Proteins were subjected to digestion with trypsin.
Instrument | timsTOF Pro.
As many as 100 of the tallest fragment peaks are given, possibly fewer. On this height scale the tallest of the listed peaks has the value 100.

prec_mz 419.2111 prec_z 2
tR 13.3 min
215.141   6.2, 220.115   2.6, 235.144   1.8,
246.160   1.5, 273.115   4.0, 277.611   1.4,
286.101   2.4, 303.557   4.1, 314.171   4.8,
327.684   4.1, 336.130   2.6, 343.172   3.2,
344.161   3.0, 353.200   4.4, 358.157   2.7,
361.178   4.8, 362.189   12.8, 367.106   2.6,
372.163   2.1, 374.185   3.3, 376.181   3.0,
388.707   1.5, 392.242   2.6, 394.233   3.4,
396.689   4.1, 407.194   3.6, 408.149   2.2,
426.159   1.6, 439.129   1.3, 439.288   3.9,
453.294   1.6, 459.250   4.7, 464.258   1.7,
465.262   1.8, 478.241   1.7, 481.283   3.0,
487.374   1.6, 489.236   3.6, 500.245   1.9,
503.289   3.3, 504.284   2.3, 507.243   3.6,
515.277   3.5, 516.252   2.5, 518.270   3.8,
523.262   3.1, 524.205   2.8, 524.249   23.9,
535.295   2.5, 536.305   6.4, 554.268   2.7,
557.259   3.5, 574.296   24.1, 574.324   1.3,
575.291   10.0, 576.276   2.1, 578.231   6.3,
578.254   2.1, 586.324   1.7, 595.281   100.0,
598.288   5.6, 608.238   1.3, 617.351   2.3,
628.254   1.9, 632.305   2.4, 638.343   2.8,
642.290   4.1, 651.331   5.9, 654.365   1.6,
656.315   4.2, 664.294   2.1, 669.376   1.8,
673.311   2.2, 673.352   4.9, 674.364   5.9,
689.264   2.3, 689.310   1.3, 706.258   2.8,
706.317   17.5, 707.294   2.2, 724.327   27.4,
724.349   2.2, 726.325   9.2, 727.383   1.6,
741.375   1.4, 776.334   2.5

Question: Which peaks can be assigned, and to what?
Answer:
  215.141 a2
  273.115 y2-NH3
  314.171 b3
  343.172 y3-H2O
  344.161 y3-NH3
  361.178 y3
  524.249 y4
  578.254 y5-NH3
  595.281 y5
  706.317 y6-H2O
  707.294 y6-NH3
  724.327 y6

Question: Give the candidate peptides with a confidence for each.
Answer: LEAYADR
Match probability: 95%
Next best: none close

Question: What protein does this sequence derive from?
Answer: ABC transporter ATP-binding protein (CCNA_02173, A0A0H3C9Q6), residues 217 to 223.

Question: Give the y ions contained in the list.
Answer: y3, y4, y5 and y6.

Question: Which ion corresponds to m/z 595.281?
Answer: Peak at m/z 595.281, assigned y5: the last 5 residues (AYADR), charge 1+.